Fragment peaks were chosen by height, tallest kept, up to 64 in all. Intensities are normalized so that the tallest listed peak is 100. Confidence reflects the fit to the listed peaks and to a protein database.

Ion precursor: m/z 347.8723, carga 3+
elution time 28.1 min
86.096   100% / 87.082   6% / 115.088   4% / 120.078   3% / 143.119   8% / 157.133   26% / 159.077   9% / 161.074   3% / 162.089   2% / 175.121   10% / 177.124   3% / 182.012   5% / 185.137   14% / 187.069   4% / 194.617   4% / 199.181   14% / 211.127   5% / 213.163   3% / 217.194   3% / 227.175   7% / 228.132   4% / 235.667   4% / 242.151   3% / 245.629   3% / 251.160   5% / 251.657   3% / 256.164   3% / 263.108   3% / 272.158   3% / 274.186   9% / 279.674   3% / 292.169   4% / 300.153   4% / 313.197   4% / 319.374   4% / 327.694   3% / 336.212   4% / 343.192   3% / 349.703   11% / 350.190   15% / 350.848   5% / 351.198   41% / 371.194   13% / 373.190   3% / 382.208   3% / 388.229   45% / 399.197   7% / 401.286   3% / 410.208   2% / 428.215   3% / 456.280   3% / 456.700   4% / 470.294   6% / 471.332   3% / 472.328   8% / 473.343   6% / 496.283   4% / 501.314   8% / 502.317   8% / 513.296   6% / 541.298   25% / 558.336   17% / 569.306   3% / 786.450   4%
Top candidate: AIADLGLNVR
P(correct): 0.99
Elemental formula: C45H80N14O14 | Error: -2.7 ppm | Explained intensity: 54% | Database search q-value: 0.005 | Taxon: Methylotuvimicrobium alcaliphilum | Neutral mass: 1040.595 Da | Specificity: one end was not made by the enzyme
Peak identities:
ion	m/z
imm L/I	86.096
y3	388.229
a2	157.133
b6	541.298
y5	558.336
b4	371.194
y1	175.121
int. AD-CO	159.077
y2	274.186
y4	501.314
y4(2+)	251.160
int. AD	187.069
int. IAD	300.153
y6(2+)	336.212
y3(2+)	194.617
int. LN	228.132
y7	786.450
y5(2+)	279.674
y6-NH3(2+)	327.694
b3	256.164

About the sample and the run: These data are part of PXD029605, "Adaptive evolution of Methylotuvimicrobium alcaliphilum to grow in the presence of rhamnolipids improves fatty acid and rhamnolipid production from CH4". Sample source (organism): Methylotuvimicrobium alcaliphilum 20Z. The study asks how a Methylotuvimicrobium alcaliphilum strain adapted by laboratory evolution to tolerate rhamnolipids differs from its parent when grown on methane without rhamnolipids. The wild-type and adapted (DASS) strains were grown in triplicate in Pi medium under methane–air, and cells were harvested at 24 and 48 h for whole-proteome analysis. Proteomic results were combined with metabolite and fatty acid measurements. Experimental condition: material: cells; medium: Pi medium with methane. The protease here was trypsin. The instrument in this experiment was 6550 iFunnel Q-TOF LC/MS.